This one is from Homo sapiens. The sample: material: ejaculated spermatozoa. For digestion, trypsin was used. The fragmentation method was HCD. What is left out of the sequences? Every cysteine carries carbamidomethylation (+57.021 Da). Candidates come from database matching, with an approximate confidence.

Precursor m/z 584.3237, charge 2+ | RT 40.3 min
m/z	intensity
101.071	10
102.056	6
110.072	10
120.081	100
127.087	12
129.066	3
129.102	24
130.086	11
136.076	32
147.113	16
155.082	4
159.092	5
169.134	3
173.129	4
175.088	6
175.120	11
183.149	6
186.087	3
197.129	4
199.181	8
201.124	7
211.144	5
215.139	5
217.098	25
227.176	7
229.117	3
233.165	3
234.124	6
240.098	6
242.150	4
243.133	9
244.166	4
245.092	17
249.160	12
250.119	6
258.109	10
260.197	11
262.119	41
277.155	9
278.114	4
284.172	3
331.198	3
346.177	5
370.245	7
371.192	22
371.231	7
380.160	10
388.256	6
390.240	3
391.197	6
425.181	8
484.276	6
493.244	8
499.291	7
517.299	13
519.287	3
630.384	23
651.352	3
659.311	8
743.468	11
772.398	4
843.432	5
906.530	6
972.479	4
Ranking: {"FNYIIEQIK": "high"}
PTMs: none
Elemental formula: C56H86N12O15
Fragment annotation: 101.071 Imm-Q | 102.056 Imm-E | 120.081 Imm-F | 129.102 y1-H2O | 130.086 y1-NH3 | 136.076 Imm-Y | 147.113 y1 | 199.181 int II-CO | 215.139 int IE-CO | 227.176 int II | 234.124 a2 | 240.098 int EQ-H2O | 242.150 int QI | 243.133 int IE | 245.092 b2-NH3 | 249.160 int YI-CO | 250.119 int NY-CO | 258.109 int EQ | 260.197 y2 | 262.119 b2 | 277.155 int YI | 278.114 int NY | 370.245 y3-H2O | 371.192 int IEQ | 371.231 y3-NH3 | 388.256 y3 | 390.240 int YII | 391.197 int NYI | 425.181 b3 | 484.276 int IIEQ | 499.291 y4-H2O | 517.299 y4 | 630.384 y5 | 651.352 b5 | 743.468 y6 | 906.530 y7